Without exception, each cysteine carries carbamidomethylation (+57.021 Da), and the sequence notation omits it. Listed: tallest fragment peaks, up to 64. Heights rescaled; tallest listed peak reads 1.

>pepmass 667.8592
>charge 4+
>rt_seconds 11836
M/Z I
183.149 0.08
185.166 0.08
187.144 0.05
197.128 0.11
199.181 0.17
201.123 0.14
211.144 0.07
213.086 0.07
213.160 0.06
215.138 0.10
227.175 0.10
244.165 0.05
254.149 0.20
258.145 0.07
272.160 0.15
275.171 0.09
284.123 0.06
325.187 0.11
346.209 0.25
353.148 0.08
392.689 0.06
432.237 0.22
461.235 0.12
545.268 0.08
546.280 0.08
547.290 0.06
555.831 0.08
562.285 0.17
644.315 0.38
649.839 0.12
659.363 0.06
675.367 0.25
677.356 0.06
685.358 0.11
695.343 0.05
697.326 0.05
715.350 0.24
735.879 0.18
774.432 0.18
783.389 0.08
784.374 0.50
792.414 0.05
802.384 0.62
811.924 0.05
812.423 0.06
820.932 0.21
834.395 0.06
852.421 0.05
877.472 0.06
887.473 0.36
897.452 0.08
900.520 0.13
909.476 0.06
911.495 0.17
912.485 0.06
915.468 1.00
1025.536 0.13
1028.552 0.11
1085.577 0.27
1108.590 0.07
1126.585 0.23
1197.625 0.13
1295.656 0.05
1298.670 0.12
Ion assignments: y2 at 275.171, y3 at 346.209, y4 at 461.235, y5 at 562.285, y6 at 675.367, y7 at 774.432, y8 at 911.495, y9 at 1025.536, y10 at 1126.585, y11 at 1197.625, y12 at 1298.670, y12^2 at 649.839, y13^2 at 685.358, y14^2 at 735.879, y16^2 at 820.932, y17^2 at 877.472, b3 at 432.237, b5 at 644.315, b6 at 715.350, b7 at 802.384, b8 at 915.468, b9 at 1028.552, b10 at 1085.577, y2-NH3 at 258.145, y16-H2O^2 at 811.924, y16-NH3^2 at 812.423, b7-H2O at 784.374, b7-H2O^2 at 392.689, b8-H2O at 897.452, b13-NH3^2 at 677.356, a8 at 887.473, int VL-CO at 185.166, int LT-CO at 187.144, int LT-H2O at 197.128, int LI-CO at 199.181, int SL at 201.123, int PN[Deamidated] at 213.086, int VL at 213.160, int LT at 215.138, int LI at 227.175, int ASL-H2O at 254.149, int ASL at 272.160, int PN[Deamidated]A at 284.123
Call: RQFPN[Deamidated]ASLIGLTATATNHVLTDAQK 98%
Mods: deamidation on N5
Chemical formula: C116H190N34O38
Precursor mass error: +3.6 ppm
Explained intensity: 84%
Backbone bonds with an ion: 20 of 24
Source protein: ATP-dependent DNA helicase Q1 (RECQL, P46063)
Species: Homo sapiens
Measured neutral mass: 2667.408 Da
Order not shown by the fragments: R1-F3, P4-N5, Q24-K25

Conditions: Material from Homo sapiens was analysed. Recorded for this sample: material: cell line; strain: JHOS2. Proteins were digested with trypsin. How were the ions fragmented? By HCD.